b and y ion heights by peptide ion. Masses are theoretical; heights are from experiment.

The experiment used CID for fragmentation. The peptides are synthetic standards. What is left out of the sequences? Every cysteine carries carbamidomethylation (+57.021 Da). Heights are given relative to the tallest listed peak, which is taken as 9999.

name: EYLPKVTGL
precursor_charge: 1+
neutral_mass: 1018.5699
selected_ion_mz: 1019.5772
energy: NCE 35
MZ: [389.239, 406.197, 517.334, 614.387, 631.345, 727.471, 730.413, 831.461, 888.483, 890.535]
i: [188, 117, 308, 9999, 561, 1378, 5473, 2176, 2207, 788]
annotation: ["y4", "b3", "y5", "y6", "b5", "y7", "b6", "b7", "b8", "y8"]

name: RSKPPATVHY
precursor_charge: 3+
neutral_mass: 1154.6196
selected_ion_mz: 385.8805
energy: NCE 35
MZ: [182.081, 235.148, 244.140, 260.132, 283.674, 295.650, 319.140, 319.193, 344.177, 369.716, 372.235, 392.703, 418.208, 419.251, 456.751, 469.288, 487.780, 500.267, 519.256, 566.341, 590.293, 637.378, 687.346, 784.399, 837.494, 912.494]
i: [1710, 948, 316, 19, 465, 86, 1352, 1352, 488, 398, 3022, 582, 22, 1520, 440, 383, 9999, 77, 474, 13, 428, 88, 688, 181, 62, 8]
annotation: ["y1", "b4++", "b2", "y4++", "b5++", "y5++", "y2", "b6++", "y6++", "b7++", "b3", "y7++", "y3", "b8++", "y8++", "b4", "b9++", "y9++", "y4", "b5", "y5", "b6", "y6", "y7", "b8", "y8"]

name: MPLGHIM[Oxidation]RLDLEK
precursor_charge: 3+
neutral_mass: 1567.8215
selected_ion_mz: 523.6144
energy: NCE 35
MZ: [147.113, 195.123, 229.101, 252.637, 268.636, 276.155, 309.179, 325.178, 342.185, 389.239, 399.206, 460.747, 476.746, 504.266, 517.289, 533.288, 536.265, 585.819, 590.802, 614.329, 617.350, 647.344, 649.349, 670.871, 711.865, 719.398, 773.452, 796.384, 920.487, 952.486, 1033.571, 1065.570]
i: [20, 36, 170, 4, 77, 413, 23, 66, 501, 1250, 137, 311, 157, 265, 981, 95, 148, 579, 1043, 1870, 85, 263, 413, 1786, 1415, 9999, 59, 16, 46, 21, 23, 8]
annotation: ["y1", "y3++", "b2", "y4++", "b5++", "y2", "y5++", "b6++", "b3", "y3", "b4", "y7++", "b8++", "y4", "y8++", "b9++", "b5", "y9++", "b10++", "y10++", "y5", "b11++", "b6", "y11++", "b12++", "y12++", "y6", "b7", "y7", "b8", "y8", "b9"]

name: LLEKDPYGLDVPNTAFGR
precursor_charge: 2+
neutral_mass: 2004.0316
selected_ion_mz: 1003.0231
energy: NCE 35
MZ: [356.218, 379.209, 450.246, 484.313, 515.284, 545.288, 551.294, 573.799, 599.340, 622.332, 665.337, 670.858, 696.393, 703.857, 761.370, 762.389, 813.922, 825.418, 859.456, 861.458, 887.457, 889.939, 915.967, 916.477, 976.485, 1029.562, 1089.569, 1144.589, 1146.590, 1243.657, 1309.654, 1340.710, 1406.706, 1454.753, 1521.733, 1555.800, 1626.837, 1649.828, 1773.906, 1778.871, 1830.927]
i: [392, 254, 224, 517, 67, 27, 157, 28, 4553, 26, 195, 8, 112, 258, 145, 6874, 75, 2231, 772, 6249, 37, 1682, 25, 451, 2319, 1078, 740, 3569, 2474, 3320, 321, 32, 9999, 102, 2287, 68, 162, 78, 136, 100, 58]
annotation: ["b3", "y3", "y4", "b4", "b9++", "y10++", "y5", "y11++", "b5", "b11++", "y6", "b12++", "b6", "y13++", "y14++", "y7", "b15++", "y15++", "b7", "y8", "b16++", "y16++", "b17++", "b8", "y9", "b9", "y10", "b10", "y11", "b11", "y12", "b12", "y13", "b13", "y14", "b14", "b15", "y15", "b16", "y16", "b17"]

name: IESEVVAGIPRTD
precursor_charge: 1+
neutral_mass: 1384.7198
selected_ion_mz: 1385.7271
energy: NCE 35
MZ: [459.209, 488.246, 558.277, 601.330, 657.345, 658.352, 728.383, 729.389, 785.404, 828.457, 898.488, 927.526, 1056.568, 1143.600, 1151.642, 1252.690, 1272.643]
i: [22, 778, 50, 233, 115, 807, 198, 788, 368, 497, 387, 5024, 530, 9999, 1444, 2556, 319]
annotation: ["b4", "y4", "b5", "y5", "b6", "y6", "b7", "y7", "b8", "y8", "b9", "y9", "y10", "y11", "b11", "b12", "y12"]

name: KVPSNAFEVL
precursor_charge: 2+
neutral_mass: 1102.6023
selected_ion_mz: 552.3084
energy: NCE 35
MZ: [228.171, 231.170, 299.171, 325.223, 360.213, 372.706, 412.255, 437.227, 486.761, 507.281, 526.298, 578.318, 597.336, 692.361, 744.404, 779.393, 873.446, 876.446, 972.515, 975.515]
i: [744, 800, 12, 35, 188, 47, 147, 1373, 9999, 387, 158, 102, 469, 112, 726, 84, 3850, 2517, 2661, 96]
annotation: ["b2", "y2", "b6++", "b3", "y3", "b7++", "b4", "b8++", "b9++", "y4", "b5", "y5", "b6", "y6", "b7", "y7", "b8", "y8", "b9", "y9"]

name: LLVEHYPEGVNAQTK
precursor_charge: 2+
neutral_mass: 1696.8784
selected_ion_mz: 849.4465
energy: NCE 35
MZ: [248.160, 326.244, 359.198, 376.219, 455.286, 472.246, 491.256, 519.766, 553.777, 561.299, 569.301, 592.345, 622.307, 626.322, 660.367, 661.841, 686.828, 717.389, 725.870, 736.362, 755.409, 776.394, 792.904, 943.484, 981.504, 1038.526, 1106.548, 1137.594, 1243.607, 1251.637, 1322.674, 1372.649, 1450.733, 1471.718, 1584.802]
i: [25, 212, 118, 55, 126, 73, 37, 129, 350, 486, 449, 1457, 1023, 168, 604, 646, 484, 1174, 265, 934, 6249, 451, 626, 9999, 679, 272, 3278, 870, 1099, 269, 518, 432, 603, 190, 74]
annotation: ["y2", "b3", "y7++", "y3", "b4", "y9++", "b8++", "b9++", "y10++", "y5", "b10++", "b5", "y11++", "b11++", "y6", "b12++", "y12++", "y7", "b13++", "y13++", "b6", "b14++", "y14++", "y9", "b8", "b9", "y10", "b10", "y11", "b11", "b12", "y12", "b13", "y13", "y14"]

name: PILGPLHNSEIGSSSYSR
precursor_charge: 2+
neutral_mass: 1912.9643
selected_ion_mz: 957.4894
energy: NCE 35
MZ: [324.228, 381.250, 425.214, 465.264, 478.302, 493.233, 512.246, 536.749, 586.327, 591.386, 599.278, 658.354, 662.300, 686.310, 718.842, 728.445, 743.332, 745.386, 767.368, 795.879, 826.918, 842.488, 852.421, 856.416, 870.434, 908.963, 929.520, 985.458, 1058.563, 1072.491, 1171.647, 1186.533, 1228.668, 1315.700, 1323.592, 1402.733, 1436.676, 1489.765, 1533.729, 1590.751, 1652.828, 1703.835, 1739.860, 1816.919]
i: [302, 415, 278, 17, 203, 17, 411, 57, 64, 631, 740, 47, 2041, 732, 214, 2132, 3452, 207, 2436, 6376, 768, 1288, 9999, 3003, 167, 1232, 928, 1055, 1651, 3335, 2154, 6371, 307, 430, 4458, 299, 527, 171, 2474, 2064, 144, 537, 242, 15]
annotation: ["b3", "b4", "y3", "b9++", "b5", "y9++", "y4", "y10++", "b11++", "b6", "y5", "b13++", "y12++", "y6", "y13++", "b7", "y7", "b15++", "y14++", "y15++", "b16++", "b8", "y16++", "y8", "b17++", "y17++", "b9", "y9", "b10", "y10", "b11", "y11", "b12", "b13", "y12", "b14", "y13", "b15", "y14", "y15", "b16", "y16", "b17", "y17"]

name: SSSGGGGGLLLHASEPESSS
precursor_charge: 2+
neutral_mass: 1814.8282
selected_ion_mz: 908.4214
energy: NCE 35
MZ: [262.103, 280.114, 319.125, 376.146, 409.157, 433.168, 490.189, 506.209, 512.265, 522.236, 547.211, 591.299, 635.252, 635.320, 655.820, 660.295, 692.341, 704.347, 722.284, 749.363, 768.868, 773.379, 777.873, 793.321, 812.384, 821.389, 855.900, 864.905, 886.463, 930.380, 1023.522, 1043.464, 1094.559, 1156.548, 1181.591, 1269.632, 1310.634, 1326.654, 1383.675, 1407.686, 1440.697, 1497.718, 1536.729, 1554.740, 1623.761, 1641.771]
i: [19, 48, 13, 19, 46, 17, 31, 6103, 104, 22, 30, 28, 362, 362, 37, 206, 19, 240, 462, 62, 1576, 257, 287, 555, 1918, 685, 2324, 61, 352, 788, 370, 795, 462, 814, 828, 122, 9999, 151, 118, 39, 113, 64, 190, 42, 15, 9]
annotation: ["b3", "y3", "b4", "b5", "y4", "b6", "b7", "y5", "b12++", "y10++", "b8", "b14++", "y6", "y12++", "b15++", "b9", "y14++", "b16++", "y7", "y16++", "b17++", "b10", "y17++", "y8", "b18++", "y18++", "b19++", "y19++", "b11", "y9", "b12", "y10", "b13", "y11", "b14", "y12", "b15", "y13", "y14", "b16", "y15", "y16", "b17", "y17", "b18", "y18"]

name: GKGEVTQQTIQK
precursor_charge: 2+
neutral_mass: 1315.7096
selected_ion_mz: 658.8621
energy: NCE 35
MZ: [186.124, 243.145, 275.171, 350.685, 372.188, 373.214, 388.255, 465.238, 471.256, 473.272, 489.303, 521.780, 566.304, 572.304, 585.809, 617.362, 630.351, 700.362, 745.420, 828.421, 846.468, 929.469, 945.536, 1042.553, 1074.579, 1131.600, 1170.611]
i: [264, 114, 1134, 10, 1240, 197, 1208, 27, 3010, 188, 2251, 113, 204, 1327, 143, 2127, 460, 1068, 2629, 2149, 9999, 1457, 4458, 3310, 1388, 7421, 2164]
annotation: ["b2", "b3", "y2", "b7++", "b4", "y6++", "y3", "b9++", "b5", "y8++", "y4", "b10++", "y10++", "b6", "b11++", "y5", "y11++", "b7", "y6", "b8", "y7", "b9", "y8", "b10", "y9", "y10", "b11"]

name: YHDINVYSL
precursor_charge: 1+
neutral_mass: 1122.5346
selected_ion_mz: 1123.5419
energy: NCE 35
MZ: [382.197, 416.156, 481.266, 529.241, 595.309, 643.283, 708.393, 742.352, 823.420, 905.415, 960.479, 992.447]
i: [31, 1328, 62, 1216, 113, 1896, 199, 9999, 28, 9315, 280, 4582]
annotation: ["y3", "b3", "y4", "b4", "y5", "b5", "y6", "b6", "y7", "b7", "y8", "b8"]

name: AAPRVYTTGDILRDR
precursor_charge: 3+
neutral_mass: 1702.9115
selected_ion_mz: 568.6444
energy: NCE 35
MZ: [175.119, 223.627, 240.134, 248.156, 280.169, 290.146, 329.687, 336.711, 380.211, 394.225, 396.235, 422.735, 430.735, 446.247, 459.246, 473.259, 495.304, 523.783, 559.331, 573.301, 605.315, 654.849, 658.367, 672.415, 707.894, 732.900, 759.415, 765.407, 781.426, 787.442, 816.944, 844.464, 860.462, 917.484, 945.511, 1032.511, 1046.559, 1145.595, 1258.679, 1308.691, 1414.780]
i: [1021, 26, 10, 5, 191, 243, 25, 6943, 24, 239, 189, 166, 16, 354, 19, 146, 161, 102, 450, 46, 313, 1371, 265, 103, 702, 42, 255, 9999, 104, 54, 55, 93, 95, 139, 21, 3464, 7, 88, 20, 7, 7]
annotation: ["y1", "y3++", "b3", "b5++", "y4++", "y2", "b6++", "y5++", "b7++", "y6++", "b4", "y7++", "b8++", "y3", "b9++", "y8++", "b5", "y9++", "y4", "b11++", "y10++", "y11++", "b6", "y5", "b13++", "y12++", "b7", "b14++", "y13++", "y6", "y14++", "y7", "b8", "b9", "y8", "b10", "y9", "b11", "b12", "y11", "b13"]

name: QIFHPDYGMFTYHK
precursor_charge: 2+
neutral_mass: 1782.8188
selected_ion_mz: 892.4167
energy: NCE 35
MZ: [284.172, 389.218, 442.210, 447.235, 451.214, 526.277, 545.245, 548.283, 623.330, 669.303, 695.351, 698.311, 738.357, 771.845, 819.364, 826.392, 828.387, 883.413, 901.420, 958.442, 1046.476, 1089.482, 1161.503, 1236.551, 1258.556, 1337.598, 1395.615, 1500.662, 1542.683, 1637.721, 1655.767]
i: [52, 36, 14, 29, 53, 199, 24, 48, 18, 33, 101, 161, 114, 197, 785, 61, 613, 9999, 16, 31, 453, 45, 52, 56, 1421, 38, 151, 91, 102, 45, 6]
annotation: ["y2", "b3", "y7++", "y3", "b7++", "b4", "b9++", "y4", "b5", "b11++", "y5", "y11++", "b6", "y12++", "b13++", "y6", "y13++", "y7", "b7", "b8", "y8", "b9", "y9", "b10", "y10", "b11", "y11", "b12", "y12", "b13", "y13"]

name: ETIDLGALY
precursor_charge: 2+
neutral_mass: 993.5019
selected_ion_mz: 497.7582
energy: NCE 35
MZ: [182.081, 231.098, 295.165, 344.182, 366.202, 423.224, 459.209, 536.308, 572.293, 629.314, 651.335, 700.351, 764.419, 813.435, 865.467]
i: [6201, 261, 3662, 440, 856, 5068, 765, 766, 2403, 875, 904, 3662, 108, 9999, 279]
annotation: ["y1", "b2", "y2", "b3", "y3", "y4", "b4", "y5", "b5", "b6", "y6", "b7", "y7", "b8", "y8"]